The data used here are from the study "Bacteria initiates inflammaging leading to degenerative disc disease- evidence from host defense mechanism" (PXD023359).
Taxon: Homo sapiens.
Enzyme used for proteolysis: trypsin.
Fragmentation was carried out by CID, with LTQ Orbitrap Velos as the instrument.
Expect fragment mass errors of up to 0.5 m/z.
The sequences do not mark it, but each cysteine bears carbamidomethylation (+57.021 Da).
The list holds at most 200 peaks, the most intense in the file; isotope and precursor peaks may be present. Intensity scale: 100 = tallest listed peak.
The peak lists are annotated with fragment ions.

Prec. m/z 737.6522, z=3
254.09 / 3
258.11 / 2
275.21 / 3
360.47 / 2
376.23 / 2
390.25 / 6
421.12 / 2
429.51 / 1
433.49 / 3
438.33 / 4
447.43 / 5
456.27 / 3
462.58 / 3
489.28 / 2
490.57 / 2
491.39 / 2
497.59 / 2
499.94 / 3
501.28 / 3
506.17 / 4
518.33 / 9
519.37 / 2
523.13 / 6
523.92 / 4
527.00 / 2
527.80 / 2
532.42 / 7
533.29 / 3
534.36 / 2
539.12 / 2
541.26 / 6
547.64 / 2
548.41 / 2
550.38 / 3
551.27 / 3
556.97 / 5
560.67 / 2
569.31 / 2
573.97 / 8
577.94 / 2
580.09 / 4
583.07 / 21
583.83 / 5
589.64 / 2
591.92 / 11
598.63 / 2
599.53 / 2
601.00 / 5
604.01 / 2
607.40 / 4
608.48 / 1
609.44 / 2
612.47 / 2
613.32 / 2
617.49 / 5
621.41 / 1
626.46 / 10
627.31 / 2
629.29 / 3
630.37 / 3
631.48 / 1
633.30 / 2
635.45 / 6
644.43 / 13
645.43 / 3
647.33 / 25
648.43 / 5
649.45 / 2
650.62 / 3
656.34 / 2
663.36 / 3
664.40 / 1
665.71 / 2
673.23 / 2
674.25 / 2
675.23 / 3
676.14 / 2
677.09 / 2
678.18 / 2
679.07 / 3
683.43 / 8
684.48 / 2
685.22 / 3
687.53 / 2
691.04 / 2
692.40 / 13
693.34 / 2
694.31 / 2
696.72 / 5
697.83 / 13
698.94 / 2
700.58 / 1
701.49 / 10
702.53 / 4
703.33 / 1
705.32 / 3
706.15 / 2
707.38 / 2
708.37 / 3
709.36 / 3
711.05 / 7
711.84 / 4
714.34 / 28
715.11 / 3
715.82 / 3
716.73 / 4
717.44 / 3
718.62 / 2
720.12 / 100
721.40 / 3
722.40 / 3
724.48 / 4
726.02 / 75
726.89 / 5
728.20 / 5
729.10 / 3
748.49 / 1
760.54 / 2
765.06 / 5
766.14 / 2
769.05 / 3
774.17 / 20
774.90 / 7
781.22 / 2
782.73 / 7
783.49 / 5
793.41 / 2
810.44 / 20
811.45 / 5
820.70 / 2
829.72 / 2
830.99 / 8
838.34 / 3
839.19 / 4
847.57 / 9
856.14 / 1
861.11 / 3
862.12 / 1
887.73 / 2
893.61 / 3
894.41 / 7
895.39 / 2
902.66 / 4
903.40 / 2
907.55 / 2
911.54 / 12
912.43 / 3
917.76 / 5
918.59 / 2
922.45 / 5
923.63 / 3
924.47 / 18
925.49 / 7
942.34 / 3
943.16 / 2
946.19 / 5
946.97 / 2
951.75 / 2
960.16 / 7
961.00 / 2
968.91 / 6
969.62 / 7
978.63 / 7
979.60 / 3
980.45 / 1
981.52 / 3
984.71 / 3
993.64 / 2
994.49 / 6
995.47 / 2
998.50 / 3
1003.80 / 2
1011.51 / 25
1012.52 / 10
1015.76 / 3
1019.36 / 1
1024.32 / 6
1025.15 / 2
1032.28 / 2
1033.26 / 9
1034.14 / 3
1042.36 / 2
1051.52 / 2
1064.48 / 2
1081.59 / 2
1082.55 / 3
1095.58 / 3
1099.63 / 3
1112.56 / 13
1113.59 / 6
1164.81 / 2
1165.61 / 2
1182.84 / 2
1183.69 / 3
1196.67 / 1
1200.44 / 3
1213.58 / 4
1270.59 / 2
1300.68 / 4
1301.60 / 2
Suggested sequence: none found